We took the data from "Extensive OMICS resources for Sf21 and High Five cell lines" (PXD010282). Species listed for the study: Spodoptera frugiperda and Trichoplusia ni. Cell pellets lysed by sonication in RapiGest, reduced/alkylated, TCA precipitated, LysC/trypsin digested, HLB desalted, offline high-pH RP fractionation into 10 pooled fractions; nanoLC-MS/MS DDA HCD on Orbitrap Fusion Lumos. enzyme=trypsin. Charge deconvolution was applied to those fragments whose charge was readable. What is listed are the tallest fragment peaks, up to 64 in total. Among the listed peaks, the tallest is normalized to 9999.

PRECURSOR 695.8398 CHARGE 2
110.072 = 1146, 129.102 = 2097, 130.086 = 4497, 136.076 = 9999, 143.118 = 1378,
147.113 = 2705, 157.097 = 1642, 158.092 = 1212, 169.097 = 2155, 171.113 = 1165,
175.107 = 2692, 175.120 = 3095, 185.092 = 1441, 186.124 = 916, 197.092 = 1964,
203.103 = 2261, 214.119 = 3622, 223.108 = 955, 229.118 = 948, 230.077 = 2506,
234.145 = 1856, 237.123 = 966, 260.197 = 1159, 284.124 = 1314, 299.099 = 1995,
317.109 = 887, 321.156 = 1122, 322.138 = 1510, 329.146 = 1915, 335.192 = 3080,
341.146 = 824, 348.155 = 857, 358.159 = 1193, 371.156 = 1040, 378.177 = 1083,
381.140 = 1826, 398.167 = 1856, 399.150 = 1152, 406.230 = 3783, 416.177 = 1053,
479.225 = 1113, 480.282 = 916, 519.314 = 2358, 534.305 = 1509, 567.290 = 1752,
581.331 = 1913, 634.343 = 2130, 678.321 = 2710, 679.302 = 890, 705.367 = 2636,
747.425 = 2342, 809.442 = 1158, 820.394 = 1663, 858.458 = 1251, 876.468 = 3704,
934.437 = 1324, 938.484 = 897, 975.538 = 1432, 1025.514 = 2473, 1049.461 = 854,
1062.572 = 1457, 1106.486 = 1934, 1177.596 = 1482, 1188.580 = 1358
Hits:
1) TTYSEIDTGYIK | 99%
Modified residues: none | Elemental formula: C62H95N13O23 | Share of listed intensity explained: 36% | Cleavages seen: 8 of 11 | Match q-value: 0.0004 | Precursor neutral mass: 1389.665 Da
Peaks accounted for: 129.10 (y1-H2O), 130.09 (y1-NH3), 136.08 (immonium Y), 147.11 (y1), 175.11 (a2), 185.09 (b2-H2O), 203.10 (b2), 260.20 (y2), 322.14 (internal-TGY), 348.16 (b3-H2O), 358.16 (internal-EID), 406.23 (y3-NH3), 480.28 (y4), 581.33 (y5), 809.44 (y7), 938.48 (y8), 1025.51 (y9), 1188.58 (y10)